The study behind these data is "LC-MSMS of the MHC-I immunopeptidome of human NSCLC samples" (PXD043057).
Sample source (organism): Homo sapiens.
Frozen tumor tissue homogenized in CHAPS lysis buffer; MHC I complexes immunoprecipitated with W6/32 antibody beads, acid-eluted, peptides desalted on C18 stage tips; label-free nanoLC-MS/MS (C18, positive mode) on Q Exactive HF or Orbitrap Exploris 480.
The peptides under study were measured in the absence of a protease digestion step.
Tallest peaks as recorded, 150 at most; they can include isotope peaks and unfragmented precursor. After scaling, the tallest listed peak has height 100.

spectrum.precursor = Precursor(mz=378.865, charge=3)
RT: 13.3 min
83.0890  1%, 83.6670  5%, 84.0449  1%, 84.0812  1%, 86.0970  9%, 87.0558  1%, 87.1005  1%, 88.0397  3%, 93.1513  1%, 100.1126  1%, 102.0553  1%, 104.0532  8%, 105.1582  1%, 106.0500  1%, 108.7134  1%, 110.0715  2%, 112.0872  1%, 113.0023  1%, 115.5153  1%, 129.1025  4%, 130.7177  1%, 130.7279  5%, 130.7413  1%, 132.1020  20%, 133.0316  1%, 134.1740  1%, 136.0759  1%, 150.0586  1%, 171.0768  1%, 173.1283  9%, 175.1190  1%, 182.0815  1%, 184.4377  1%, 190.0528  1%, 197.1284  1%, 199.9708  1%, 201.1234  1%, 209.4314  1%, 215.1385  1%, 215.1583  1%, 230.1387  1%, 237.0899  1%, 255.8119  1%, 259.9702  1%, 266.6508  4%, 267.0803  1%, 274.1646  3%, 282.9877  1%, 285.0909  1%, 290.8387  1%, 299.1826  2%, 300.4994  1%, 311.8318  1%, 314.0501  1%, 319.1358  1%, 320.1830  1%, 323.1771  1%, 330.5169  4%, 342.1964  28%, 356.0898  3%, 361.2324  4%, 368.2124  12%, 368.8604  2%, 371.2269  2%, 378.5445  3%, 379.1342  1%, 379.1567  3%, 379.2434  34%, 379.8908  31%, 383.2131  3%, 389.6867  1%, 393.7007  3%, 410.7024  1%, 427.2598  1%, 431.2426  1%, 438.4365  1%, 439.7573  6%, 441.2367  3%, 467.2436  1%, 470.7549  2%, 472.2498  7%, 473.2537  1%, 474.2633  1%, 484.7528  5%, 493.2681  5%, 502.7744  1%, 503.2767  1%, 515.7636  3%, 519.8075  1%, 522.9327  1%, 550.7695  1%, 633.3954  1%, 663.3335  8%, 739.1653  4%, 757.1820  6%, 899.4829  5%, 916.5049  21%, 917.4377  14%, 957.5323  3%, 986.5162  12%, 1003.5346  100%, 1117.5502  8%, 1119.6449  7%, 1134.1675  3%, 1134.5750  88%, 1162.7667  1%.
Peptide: SIRDRRNSM
ID confidence: 90%
Mods: none
Theoretical neutral mass: 1133.5724 Da
Intensity explained: 30%
Protein: Rho guanine nucleotide exchange factor 17 (ARHGEF17, Q96PE2)
Neutral mass: 1133.573 Da
What each peak is:
p	1134.5750
y7-NH3	917.4377
imm. L/I	86.0970
a2	173.1283
imm. M	104.0532
y5	663.3335
b4	472.2498
b8²⁺	493.2681
b8-NH3²⁺	484.7528
b7-NH3²⁺	441.2367
y8-NH3²⁺	515.7636
imm. D	88.0397
imm. N	87.0558
y6²⁺	389.6867
y1	150.0586
b2	201.1234
y2	237.0899
imm. R-NH3	112.0872
imm. L/I+i	87.1005
b4+i	473.2537